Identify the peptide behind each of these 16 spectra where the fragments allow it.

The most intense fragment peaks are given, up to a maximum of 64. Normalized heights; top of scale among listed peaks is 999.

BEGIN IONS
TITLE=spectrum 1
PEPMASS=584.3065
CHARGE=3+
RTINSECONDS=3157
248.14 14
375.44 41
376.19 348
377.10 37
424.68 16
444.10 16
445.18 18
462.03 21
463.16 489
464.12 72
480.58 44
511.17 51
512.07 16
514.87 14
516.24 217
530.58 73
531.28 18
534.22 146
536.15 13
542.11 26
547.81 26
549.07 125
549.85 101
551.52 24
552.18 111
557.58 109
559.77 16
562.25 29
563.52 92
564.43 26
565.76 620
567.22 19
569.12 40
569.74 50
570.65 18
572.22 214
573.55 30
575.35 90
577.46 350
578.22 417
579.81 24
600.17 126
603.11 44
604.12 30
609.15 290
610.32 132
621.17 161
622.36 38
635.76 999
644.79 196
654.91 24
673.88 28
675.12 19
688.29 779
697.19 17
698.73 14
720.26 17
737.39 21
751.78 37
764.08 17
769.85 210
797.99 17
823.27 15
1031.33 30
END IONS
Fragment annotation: 376.19: y1, 463.16: y2, 534.22: y3, 621.17: y4, 480.58: b7++, 1031.33: b8, 565.76: b9++, 609.15: b10++, 644.79: b11++, 688.29: b12++, 600.17: b10-H2O++, 635.76: b11-H2O++, 516.24: b8++ or y3-H2O, 578.22: prec-H2O+++, 377.10: y1 M+1, 464.12: y2 M+1, 622.36: y4 M+1
Candidate: (+229.16)-PC(+57.02)SEDAAAVSASK(+229.16)
Match confidence: probable, 90%
Modified residues: a TMT 6/10/11-plex tag on the N-terminus, carbamidomethylation on C2 and a TMT 6/10/11-plex tag on K13
Elemental formula: C67[13C]8H125N17[15N]2O26S
Calculated mass: 1749.8973 Da
Error: +0.2 ppm
Protein: Deoxyuridine 5'-triphosphate nucleotidohydrolase (Dut, Q9CQ43)
Stretches of unproven order: P1-A7

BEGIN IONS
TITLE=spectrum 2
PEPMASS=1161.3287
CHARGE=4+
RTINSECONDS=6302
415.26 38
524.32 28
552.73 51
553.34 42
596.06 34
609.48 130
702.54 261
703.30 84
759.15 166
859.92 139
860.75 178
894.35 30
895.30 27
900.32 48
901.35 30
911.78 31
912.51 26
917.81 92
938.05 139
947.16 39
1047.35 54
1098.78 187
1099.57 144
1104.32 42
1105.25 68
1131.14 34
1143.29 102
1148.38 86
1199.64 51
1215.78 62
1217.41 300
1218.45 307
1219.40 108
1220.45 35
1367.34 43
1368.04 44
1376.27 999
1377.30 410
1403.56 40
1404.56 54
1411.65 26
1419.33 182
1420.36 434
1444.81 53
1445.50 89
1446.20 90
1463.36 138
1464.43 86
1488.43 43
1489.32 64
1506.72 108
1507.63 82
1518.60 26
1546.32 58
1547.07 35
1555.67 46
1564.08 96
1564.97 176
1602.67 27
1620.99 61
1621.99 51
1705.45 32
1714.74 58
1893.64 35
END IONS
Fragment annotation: 596.06: y11++, 1420.36: y13, 1098.78: y19++, 1148.38: y20++, 917.81: y24+++, 1419.33: y25++, 1506.72: y27++, 1564.08: y28++, 900.32: b6, 1047.35: b7, 1217.41: b9, 609.48: b9++, 702.54: b10++, 759.15: b11++, 859.92: b13++, 901.35: b6 M+1
Candidate: (+229.16)-VQADEQFGIWLDSSSPEQTVPYLWSEETPTTPIGQAIHR
Match confidence: probable, 90%
Modified residues: a TMT 6/10/11-plex tag on the N-terminus
Elemental formula: C206[13C]4H314N51[15N]O67
Calculated mass: 4641.2866 Da
Error: -0.2 ppm
Protein: Cytoplasmic dynein 1 heavy chain 1 (Dync1h1, Q9JHU4)
Stretches of unproven order: V1-Q6, G8-I9, P16-T19, P21-E26, E27-T28, P29-R39

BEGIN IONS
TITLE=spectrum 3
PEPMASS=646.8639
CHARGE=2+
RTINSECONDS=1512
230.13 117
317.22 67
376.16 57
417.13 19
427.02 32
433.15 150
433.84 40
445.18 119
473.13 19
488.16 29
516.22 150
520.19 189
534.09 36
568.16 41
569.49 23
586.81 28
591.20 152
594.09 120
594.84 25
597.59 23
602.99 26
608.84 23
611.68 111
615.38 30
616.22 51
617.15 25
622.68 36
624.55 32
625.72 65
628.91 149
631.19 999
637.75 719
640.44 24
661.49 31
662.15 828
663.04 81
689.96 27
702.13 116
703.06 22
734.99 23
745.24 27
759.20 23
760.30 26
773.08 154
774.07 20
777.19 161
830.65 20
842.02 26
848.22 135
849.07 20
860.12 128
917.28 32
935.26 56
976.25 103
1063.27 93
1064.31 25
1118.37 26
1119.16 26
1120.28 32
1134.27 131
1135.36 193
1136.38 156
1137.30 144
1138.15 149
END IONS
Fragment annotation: 376.16: y1, 433.15: y2, 520.19: y3, 591.20: y4, 848.22: y7, 976.25: y8, 445.18: b2, 702.13: b5, 773.08: b6, 860.12: b7, 917.28: b8, 631.19: y5-NH3, 427.02: b2-H2O, 417.13: a2, 745.24: a6, 637.75: prec-H2O++, 703.06: b5 M+1, 774.07: b6 M+1, 849.07: y7 M+1
Candidate: (+229.16)-SQEAGASGK(+229.16)
Match confidence: likely, 80%
Alternative assignments: (+229.16)-SQAEGASGK(+229.16) (unlikely, 15%)
Two adjacent residues could be the other way round.

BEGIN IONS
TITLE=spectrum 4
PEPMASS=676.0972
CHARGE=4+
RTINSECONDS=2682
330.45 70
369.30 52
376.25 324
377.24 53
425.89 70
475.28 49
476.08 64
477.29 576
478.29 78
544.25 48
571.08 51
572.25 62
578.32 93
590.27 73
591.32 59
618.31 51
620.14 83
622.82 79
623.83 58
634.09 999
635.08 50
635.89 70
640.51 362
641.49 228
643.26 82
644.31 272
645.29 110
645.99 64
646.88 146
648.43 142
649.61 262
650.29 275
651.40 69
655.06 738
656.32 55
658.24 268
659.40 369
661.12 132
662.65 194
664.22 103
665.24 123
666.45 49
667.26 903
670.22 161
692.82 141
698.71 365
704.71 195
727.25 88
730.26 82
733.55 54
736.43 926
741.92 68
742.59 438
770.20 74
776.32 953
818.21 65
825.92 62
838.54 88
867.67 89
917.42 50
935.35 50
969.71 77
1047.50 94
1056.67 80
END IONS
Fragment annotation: 376.25: y1, 477.29: y2, 741.92: y11++, 698.71: y18+++, 369.30: b5++, 425.89: b6++, 969.71: b17++, 646.88: b17+++, 1056.67: b19++, 776.32: b21+++, 838.54: y14-H2O++, 1047.50: y18++ or b19-H2O++, 377.24: y1 M+1, 478.29: y2 M+1
Candidate: (+229.16)-HSPGEITGPGGHFMTSDSSLTK(+229.16)
Match confidence: probable, 90%
Modified residues: a TMT 6/10/11-plex tag on the N-terminus and a TMT 6/10/11-plex tag on K22
Elemental formula: C111[13C]8H187N29[15N]2O38S
Calculated mass: 2700.3583 Da
Error: +0.5 ppm
Protein: Microtubule-associated protein 1A (Map1a, Q9QYR6)
Stretches of unproven order: H1-G4, T7-G11, H12-D17

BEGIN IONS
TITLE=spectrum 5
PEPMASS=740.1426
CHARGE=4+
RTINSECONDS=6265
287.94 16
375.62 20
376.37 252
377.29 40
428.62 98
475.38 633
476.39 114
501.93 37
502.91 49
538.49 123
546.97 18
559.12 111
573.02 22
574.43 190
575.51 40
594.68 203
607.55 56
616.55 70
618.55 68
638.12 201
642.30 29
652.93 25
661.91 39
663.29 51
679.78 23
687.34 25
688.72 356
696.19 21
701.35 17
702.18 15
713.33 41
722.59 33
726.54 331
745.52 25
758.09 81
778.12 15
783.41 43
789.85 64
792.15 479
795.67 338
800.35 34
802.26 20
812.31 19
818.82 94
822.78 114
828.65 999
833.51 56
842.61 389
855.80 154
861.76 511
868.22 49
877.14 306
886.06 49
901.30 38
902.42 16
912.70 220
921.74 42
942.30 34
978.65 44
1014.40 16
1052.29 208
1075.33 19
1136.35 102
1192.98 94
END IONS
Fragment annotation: 376.37: y1, 475.38: y2, 574.43: y3, 687.34: y4, 855.80: y6, 428.62: y6++, 501.93: y7++, 559.12: y8++, 594.68: y9++, 638.12: y10++, 688.72: y11++, 818.82: y13++, 942.30: y15++, 663.29: b4, 538.49: b8++, 792.15: b12++, 842.61: b13++, 886.06: b14++, 921.74: b15++, 978.65: b16++, 1052.29: b17++, 1136.35: b19++, 1192.98: b20++, 726.54: b11-H2O++, 833.51: b13-H2O++, 877.14: b14-H2O++, 912.70: b15-H2O++, 377.29: y1 M+1, 476.39: y2 M+1, 575.51: y3 M+1
Candidate: (+229.16)-AFTNPEDAC(+57.02)SFITSANFPALVVK(+229.16)
Match confidence: confident, 99%
Modified residues: a TMT 6/10/11-plex tag on the N-terminus, carbamidomethylation on C9 and a TMT 6/10/11-plex tag on K23
Elemental formula: C129[13C]8H211N29[15N]2O39S
Calculated mass: 2956.5410 Da
Error: +0.1 ppm
Protein: Trifunctional purine biosynthetic protein adenosine-3 (Gart, Q64737)
Stretches of unproven order: A1-N4, P5-A8, C9-S10, F11-I12, P18-A19

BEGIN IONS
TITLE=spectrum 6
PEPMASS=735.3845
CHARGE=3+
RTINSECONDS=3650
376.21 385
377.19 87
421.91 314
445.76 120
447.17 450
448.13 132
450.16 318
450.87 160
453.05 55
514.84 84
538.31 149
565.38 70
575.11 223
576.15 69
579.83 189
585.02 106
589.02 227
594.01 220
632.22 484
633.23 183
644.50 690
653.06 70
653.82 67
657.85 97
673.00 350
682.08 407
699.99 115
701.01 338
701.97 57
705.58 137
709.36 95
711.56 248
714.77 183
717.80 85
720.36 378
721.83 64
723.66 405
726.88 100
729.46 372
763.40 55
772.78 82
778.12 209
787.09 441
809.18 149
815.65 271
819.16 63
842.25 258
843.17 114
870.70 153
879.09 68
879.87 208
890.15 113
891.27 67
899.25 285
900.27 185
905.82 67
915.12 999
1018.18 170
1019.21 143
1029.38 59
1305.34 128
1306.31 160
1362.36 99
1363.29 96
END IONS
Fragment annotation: 376.21: y1, 447.17: y2, 575.11: y3, 632.22: y4, 842.25: y6, 421.91: y6++, 899.25: y7, 450.16: y7++, 514.84: y8++, 565.38: y9++, 594.01: y10++, 657.85: y11++, 819.16: b6, 890.15: b7, 1018.18: b8, 538.31: b9++, 589.02: b10++, 1305.34: b11, 653.06: b11++, 1362.36: b12, 682.08: b12++, 787.09: b14++, 815.65: b15++, 879.09: b16++, 915.12: b17++, 579.83: b10-H2O++, 905.82: b17-H2O++, 729.46: prec-H2O+++, 377.19: y1 M+1, 448.13: y2 M+1, 576.15: y3 M+1, 633.23: y4 M+1, 843.17: y6 M+1, 891.27: b7 M+1, 900.27: y7 M+1, 1363.29: b12 M+1
Candidate: (+229.16)-AASAC(+57.02)EAQGTEGPLGQAK(+229.16)
Match confidence: confident, 99%
Modified residues: a TMT 6/10/11-plex tag on the N-terminus, carbamidomethylation on C5 and a TMT 6/10/11-plex tag on K18
Elemental formula: C86[13C]8H156N24[15N]2O32S
Calculated mass: 2203.1309 Da
Error: +0.4 ppm
Protein: Unconventional myosin-IXa (Myo9a, Q8C170)
Stretches of unproven order: A1-E6, P13-L14

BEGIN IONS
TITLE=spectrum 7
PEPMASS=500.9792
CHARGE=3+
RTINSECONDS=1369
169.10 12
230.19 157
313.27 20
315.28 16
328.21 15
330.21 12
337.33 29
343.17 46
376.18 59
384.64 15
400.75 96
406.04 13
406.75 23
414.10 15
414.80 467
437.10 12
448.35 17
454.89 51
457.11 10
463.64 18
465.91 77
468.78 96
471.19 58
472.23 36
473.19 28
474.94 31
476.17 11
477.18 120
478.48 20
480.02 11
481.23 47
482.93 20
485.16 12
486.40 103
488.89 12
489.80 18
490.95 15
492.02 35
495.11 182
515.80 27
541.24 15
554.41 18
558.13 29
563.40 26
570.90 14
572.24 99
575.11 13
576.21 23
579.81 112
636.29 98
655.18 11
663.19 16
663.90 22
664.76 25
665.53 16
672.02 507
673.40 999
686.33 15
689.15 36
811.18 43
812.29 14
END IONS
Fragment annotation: 376.18: y1, 477.18: y2, 576.21: y3, 673.40: y4, 337.33: y4++, 515.80: y7++, 579.81: y8++, 343.17: b1, 471.19: b2, 414.80: b5++, 563.40: b8++, 495.11: prec-H2O+++
Candidate: (+229.16)-LQSNRPVTK(+229.16)
Match confidence: confident, 99%
Modified residues: a TMT 6/10/11-plex tag on the N-terminus and a TMT 6/10/11-plex tag on K9
Elemental formula: C60[13C]8H119N17[15N]2O18
Calculated mass: 1499.9190 Da
Error: -2.1 ppm
Protein: EG331392 protein (Gm5124, B2RQA0)
Stretches of unproven order: S3-R5

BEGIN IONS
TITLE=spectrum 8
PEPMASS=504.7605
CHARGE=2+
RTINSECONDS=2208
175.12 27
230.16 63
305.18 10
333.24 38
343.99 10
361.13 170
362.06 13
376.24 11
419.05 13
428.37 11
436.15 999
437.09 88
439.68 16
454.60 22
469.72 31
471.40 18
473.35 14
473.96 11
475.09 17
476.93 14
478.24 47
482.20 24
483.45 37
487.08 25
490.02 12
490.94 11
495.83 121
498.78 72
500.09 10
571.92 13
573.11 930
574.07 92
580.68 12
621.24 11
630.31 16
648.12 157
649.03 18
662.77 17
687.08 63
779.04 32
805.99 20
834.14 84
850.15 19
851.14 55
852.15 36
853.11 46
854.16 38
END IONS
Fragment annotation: 175.12: y1, 436.15: y4, 648.12: y6, 361.13: b1, 573.11: b3, 687.08: b5, 834.14: b6, 333.24: a1, 495.83: prec-H2O++, 437.09: y4 M+1, 574.07: b3 M+1, 649.03: y6 M+1
Candidate: (+229.16)-MPDGGFR
Match confidence: probable, 90%
Modified residues: a TMT 6/10/11-plex tag on the N-terminus
Elemental formula: C41[13C]4H70N11[15N]O12S
Calculated mass: 1007.5061 Da
Error: +0.3 ppm
Protein: Calcium-transporting ATPase (Atp2b3, Q0VF55)
Stretches of unproven order: P2-D3

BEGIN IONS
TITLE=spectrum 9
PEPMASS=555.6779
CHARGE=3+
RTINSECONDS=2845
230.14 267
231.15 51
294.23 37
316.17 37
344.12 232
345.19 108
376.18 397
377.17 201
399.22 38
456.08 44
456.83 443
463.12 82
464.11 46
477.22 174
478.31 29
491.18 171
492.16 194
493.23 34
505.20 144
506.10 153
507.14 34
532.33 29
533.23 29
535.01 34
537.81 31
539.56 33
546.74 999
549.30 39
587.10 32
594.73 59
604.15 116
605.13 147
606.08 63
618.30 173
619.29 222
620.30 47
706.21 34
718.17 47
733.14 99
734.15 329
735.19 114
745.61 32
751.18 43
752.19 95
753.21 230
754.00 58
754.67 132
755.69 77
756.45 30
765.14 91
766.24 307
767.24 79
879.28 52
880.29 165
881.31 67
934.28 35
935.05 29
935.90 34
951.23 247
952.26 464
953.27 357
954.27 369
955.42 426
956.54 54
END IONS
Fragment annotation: 376.18: y1, 477.22: y2, 753.21: y4, 491.18: y6++, 399.22: b3++, 456.83: b4++, 478.31: y2 M+1
Candidate: (+229.16)-K(+229.16)PLDFETK(+229.16)
Match confidence: confident, 99%
Modified residues: a TMT 6/10/11-plex tag on the N-terminus, a TMT 6/10/11-plex tag on K1 and a TMT 6/10/11-plex tag on K8
Elemental formula: C69[13C]12H132N13[15N]3O20
Calculated mass: 1664.0117 Da
Error: +0.1 ppm
Stretches of unproven order: K1-P2, F5-E6

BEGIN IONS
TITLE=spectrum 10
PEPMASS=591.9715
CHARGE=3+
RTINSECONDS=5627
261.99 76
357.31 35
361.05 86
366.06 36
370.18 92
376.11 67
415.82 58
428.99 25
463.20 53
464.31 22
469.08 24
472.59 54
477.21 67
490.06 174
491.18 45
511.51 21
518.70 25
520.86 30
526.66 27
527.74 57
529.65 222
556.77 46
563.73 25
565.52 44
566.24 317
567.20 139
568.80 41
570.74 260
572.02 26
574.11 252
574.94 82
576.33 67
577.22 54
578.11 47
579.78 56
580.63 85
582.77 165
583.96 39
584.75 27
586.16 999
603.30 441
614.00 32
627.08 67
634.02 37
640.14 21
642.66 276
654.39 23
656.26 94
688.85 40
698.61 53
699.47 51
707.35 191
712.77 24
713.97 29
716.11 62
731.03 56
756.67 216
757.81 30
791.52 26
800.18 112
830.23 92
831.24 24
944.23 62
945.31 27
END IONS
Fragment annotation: 261.99: y2, 361.05: y3, 490.06: y4, 603.30: y5, 944.23: b6, 529.65: b7++, 642.66: b9++, 707.35: b10++, 756.67: b11++, 800.18: b12++, 830.23: b5 or y7, 491.18: y4 M+1, 945.31: b6 M+1
Candidate: (+229.16)-DPEC(+57.02)VNNLLEVSR
Match confidence: confident, 99%
Modified residues: a TMT 6/10/11-plex tag on the N-terminus and carbamidomethylation on C4
Elemental formula: C71[13C]4H125N20[15N]O26S
Calculated mass: 1772.8930 Da
Error: -0.2 ppm
Protein: Lysosomal protective protein (Ctsa, P16675)
Stretches of unproven order: D1-N6

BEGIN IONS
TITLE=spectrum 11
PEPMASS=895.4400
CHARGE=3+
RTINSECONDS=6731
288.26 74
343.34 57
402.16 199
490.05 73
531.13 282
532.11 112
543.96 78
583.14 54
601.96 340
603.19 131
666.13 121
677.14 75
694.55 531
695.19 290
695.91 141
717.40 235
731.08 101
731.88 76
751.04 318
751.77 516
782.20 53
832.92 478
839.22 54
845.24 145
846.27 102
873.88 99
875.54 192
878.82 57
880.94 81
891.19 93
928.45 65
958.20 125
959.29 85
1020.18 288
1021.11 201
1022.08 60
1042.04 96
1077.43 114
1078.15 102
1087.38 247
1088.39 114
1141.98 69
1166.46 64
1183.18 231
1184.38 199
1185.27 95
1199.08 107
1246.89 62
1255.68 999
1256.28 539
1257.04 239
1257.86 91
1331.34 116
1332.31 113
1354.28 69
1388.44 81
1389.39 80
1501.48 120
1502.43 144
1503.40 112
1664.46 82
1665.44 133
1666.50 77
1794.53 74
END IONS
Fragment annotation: 402.16: y3, 531.13: y4, 601.96: y5, 731.08: y6, 891.19: y7, 1020.18: y8, 1183.18: y9, 677.14: y11++, 490.05: b2, 717.40: b4, 845.24: b5, 958.20: b6, 1087.38: b7, 1331.34: b9, 666.13: b9++, 1388.44: b10, 694.55: b10++, 1501.48: b11, 751.77: b11++, 1664.46: b12, 832.92: b12++, 1042.04: b15++, 1077.43: b16++, 1141.98: b17++, 1199.08: b18++, 1255.68: b19++, 532.11: y4 M+1, 959.29: b6 M+1, 1021.11: y8 M+1, 1088.39: b7 M+1, 1332.31: b9 M+1, 1389.39: b10 M+1
Candidate: (+229.16)-IFNIQLEDEGLYEC(+57.02)EAENIR
Match confidence: confident, 99%
Modified residues: a TMT 6/10/11-plex tag on the N-terminus and carbamidomethylation on C14
Elemental formula: C114[13C]4H183N28[15N]O40S
Calculated mass: 2683.3002 Da
Error: -0.8 ppm
Protein: Contactin-1 (Cntn1, P12960)
Stretches of unproven order: I1-F2, N3-I4, D8-E9

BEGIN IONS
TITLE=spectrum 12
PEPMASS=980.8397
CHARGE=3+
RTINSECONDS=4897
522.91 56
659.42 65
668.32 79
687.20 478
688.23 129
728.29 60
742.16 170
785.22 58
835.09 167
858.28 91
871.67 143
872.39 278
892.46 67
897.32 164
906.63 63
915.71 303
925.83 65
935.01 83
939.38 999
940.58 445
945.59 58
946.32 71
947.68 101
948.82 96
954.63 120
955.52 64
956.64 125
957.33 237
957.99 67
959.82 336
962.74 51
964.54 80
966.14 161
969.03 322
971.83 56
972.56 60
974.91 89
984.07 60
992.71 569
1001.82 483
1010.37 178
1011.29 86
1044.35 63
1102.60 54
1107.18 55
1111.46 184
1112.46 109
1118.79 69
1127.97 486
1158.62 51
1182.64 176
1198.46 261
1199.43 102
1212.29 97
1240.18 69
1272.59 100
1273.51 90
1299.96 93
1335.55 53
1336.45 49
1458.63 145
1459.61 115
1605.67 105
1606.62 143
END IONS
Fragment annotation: 728.29: y7, 785.22: y8, 939.38: y10, 1010.37: y11, 1111.46: y12, 1198.46: y13, 1335.55: y14, 668.32: y14++, 742.16: y15++, 835.09: y17++, 892.46: y18++, 1127.97: y22++, 1299.96: y26++, 687.20: b5, 897.32: b7, 1044.35: b8, 1272.59: b10, 1458.63: b12, 1605.67: b13, 872.39: b14++, 915.71: b15++, 966.14: b16++, 1001.82: b17++, 1107.18: b20++, 1212.29: b22++, 957.33: b16-H2O++ or b16-NH3++, 974.91: prec-H2O+++, 688.23: b5 M+1, 1011.29: y11 M+1, 1112.46: y12 M+1, 1199.43: y13 M+1, 1273.51: b10 M+1, 1336.45: y14 M+1, 1459.61: b12 M+1
Candidate: (+229.16)-ITGADPIFIDADFHSTAPGGPIGGQTR
Match confidence: confident, 99%
Modified residues: a TMT 6/10/11-plex tag on the N-terminus
Elemental formula: C128[13C]4H203N34[15N]O41
Calculated mass: 2939.4980 Da
Error: -0.3 ppm
Protein: Surfeit locus protein 1 (Surf1, P09925)
Stretches of unproven order: T2-D5, P6-I7, A11-D12, P18-G19, P21-I22, G23-R27

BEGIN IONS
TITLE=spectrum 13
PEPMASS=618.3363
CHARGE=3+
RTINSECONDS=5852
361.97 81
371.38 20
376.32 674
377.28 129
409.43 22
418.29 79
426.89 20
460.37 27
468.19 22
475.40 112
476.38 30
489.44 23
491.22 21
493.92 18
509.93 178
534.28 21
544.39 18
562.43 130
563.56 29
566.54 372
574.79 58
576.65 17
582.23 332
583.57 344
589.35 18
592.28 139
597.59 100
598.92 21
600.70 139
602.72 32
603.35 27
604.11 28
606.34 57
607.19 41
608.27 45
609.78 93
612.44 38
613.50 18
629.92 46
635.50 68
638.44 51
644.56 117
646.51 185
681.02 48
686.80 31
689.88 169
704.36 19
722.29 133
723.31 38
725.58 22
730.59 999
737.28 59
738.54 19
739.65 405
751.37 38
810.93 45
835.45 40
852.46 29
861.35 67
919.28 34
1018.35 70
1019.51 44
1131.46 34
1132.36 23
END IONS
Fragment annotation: 376.32: y1, 475.40: y2, 562.43: y3, 722.29: y4, 361.97: y4++, 835.45: y5, 418.29: y5++, 589.35: b3, 460.37: b6++, 509.93: b7++, 566.54: b8++, 646.51: b9++, 739.65: b11++, 730.59: b11-H2O++, 377.28: y1 M+1, 476.38: y2 M+1, 563.56: y3 M+1, 723.31: y4 M+1
Candidate: (+229.16)-DLMNSEVIC(+57.02)SVK(+229.16)
Match confidence: confident, 99%
Modified residues: a TMT 6/10/11-plex tag on the N-terminus, carbamidomethylation on C9 and a TMT 6/10/11-plex tag on K12
Elemental formula: C73[13C]8H139N17[15N]2O25S2
Calculated mass: 1851.9840 Da
Error: +1.7 ppm
Protein: Sorbin and SH3 domain-containing protein 2 (Sorbs2, Q3UTJ2)
Stretches of unproven order: D1-M3, N4-E6

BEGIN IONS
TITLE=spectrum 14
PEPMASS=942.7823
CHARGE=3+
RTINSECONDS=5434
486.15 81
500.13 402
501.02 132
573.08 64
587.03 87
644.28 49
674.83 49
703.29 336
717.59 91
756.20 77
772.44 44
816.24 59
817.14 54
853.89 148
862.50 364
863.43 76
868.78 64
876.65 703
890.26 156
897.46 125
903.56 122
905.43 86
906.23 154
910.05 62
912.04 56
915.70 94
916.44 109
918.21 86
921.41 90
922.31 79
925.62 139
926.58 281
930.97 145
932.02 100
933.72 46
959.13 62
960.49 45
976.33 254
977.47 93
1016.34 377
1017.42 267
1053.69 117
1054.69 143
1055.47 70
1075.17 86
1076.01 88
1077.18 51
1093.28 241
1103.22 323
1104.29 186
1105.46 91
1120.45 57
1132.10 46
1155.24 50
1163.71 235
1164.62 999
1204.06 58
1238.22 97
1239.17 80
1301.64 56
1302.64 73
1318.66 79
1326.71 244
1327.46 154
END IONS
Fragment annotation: 500.13: y4, 587.03: y5, 816.24: y7, 976.33: y8, 1075.17: y9, 862.50: y14++, 906.23: y15++, 756.20: b4, 1016.34: b6, 1103.22: b7, 876.65: b12++, 1120.45: b16++, 1326.71: b20++, 501.02: y4 M+1, 977.47: y8 M+1, 1017.42: b6 M+1, 1104.29: b7 M+1
Candidate: (+229.16)-YAEYFISPM(+15.99)LQYVC(+57.02)DNSPEVR
Match confidence: confident, 99%
Modified residues: a TMT 6/10/11-plex tag on the N-terminus, oxidation on M9 and carbamidomethylation on C14
Elemental formula: C124[13C]4H189N28[15N]O39S2
Calculated mass: 2825.3243 Da
Error: +0.3 ppm
Protein: Importin-5 (Ipo5, Q8BKC5)
Stretches of unproven order: Y1-Y4, F5-I6, P8-Y12, D15-N16, P18-V20

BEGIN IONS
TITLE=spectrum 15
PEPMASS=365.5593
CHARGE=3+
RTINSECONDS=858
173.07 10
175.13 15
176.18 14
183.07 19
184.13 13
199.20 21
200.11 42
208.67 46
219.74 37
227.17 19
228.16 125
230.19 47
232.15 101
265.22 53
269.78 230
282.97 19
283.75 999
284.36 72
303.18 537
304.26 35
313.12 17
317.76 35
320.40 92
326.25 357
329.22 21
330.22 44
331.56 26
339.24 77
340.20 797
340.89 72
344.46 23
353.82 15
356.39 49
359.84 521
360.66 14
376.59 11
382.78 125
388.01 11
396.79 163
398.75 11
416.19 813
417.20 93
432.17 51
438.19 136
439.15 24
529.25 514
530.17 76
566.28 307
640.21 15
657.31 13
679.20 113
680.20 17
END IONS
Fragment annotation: 232.15: y2, 303.18: y3, 416.19: y4, 208.67: y4++, 529.25: y5, 265.22: y5++, 657.31: y6, 329.22: y6++, 438.19: b2, 219.74: b2++, 566.28: b3, 283.75: b3++, 679.20: b4, 340.20: b4++, 396.79: b5++, 432.17: b6++, 339.24: a1, 359.84: prec-H2O+++, 417.20: y4 M+1, 439.15: b2 M+1, 530.17: y5 M+1, 680.20: b4 M+1
Candidate: (+229.16)-HAQIIAGR
Match confidence: confident, 99%
Modified residues: a TMT 6/10/11-plex tag on the N-terminus
Elemental formula: C45[13C]4H84N15[15N]O12
Calculated mass: 1093.6559 Da
Error: +0.1 ppm
Protein: Protein deacetylase HDAC6 (Hdac6, Q9Z2V5)
Stretches of unproven order: H1-A2, G7-R8

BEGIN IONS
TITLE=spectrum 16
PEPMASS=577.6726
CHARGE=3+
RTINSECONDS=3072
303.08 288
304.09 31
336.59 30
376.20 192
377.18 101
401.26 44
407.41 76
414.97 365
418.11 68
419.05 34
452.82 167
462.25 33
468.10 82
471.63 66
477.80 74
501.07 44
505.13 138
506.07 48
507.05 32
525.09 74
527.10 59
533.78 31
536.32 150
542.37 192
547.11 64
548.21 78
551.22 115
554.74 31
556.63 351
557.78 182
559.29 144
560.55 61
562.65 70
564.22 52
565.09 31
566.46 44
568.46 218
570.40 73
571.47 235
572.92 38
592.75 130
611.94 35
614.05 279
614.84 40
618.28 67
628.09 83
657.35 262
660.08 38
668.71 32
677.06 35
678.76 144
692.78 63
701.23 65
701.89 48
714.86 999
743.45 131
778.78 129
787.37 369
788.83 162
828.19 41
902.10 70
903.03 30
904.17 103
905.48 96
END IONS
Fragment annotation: 303.08: y3, 418.11: y4, 547.11: y5, 572.92: y10++, 536.32: b5++, 592.75: b6++, 657.35: b7++, 714.86: b8++, 743.45: b9++, 778.78: b10++, 559.29: a1
Candidate: (+229.16)-K(+229.16)LELELEDGAR
Match confidence: confident, 99%
Modified residues: a TMT 6/10/11-plex tag on the N-terminus and a TMT 6/10/11-plex tag on K1
Elemental formula: C70[13C]8H133N17[15N]2O24
Calculated mass: 1729.9980 Da
Error: -1.2 ppm
Protein: ATP synthase subunit C lysine N-methyltransferase (Atpsckmt, Q9D1Z3)
Stretches of unproven order: L2-E5

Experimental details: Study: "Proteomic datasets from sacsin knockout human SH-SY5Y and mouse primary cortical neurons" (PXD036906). The sample was taken from Mus musculus. Digestion was done with trypsin. Peptides were fragmented with CID. MS2 resolution: low (0.5 m/z tolerance).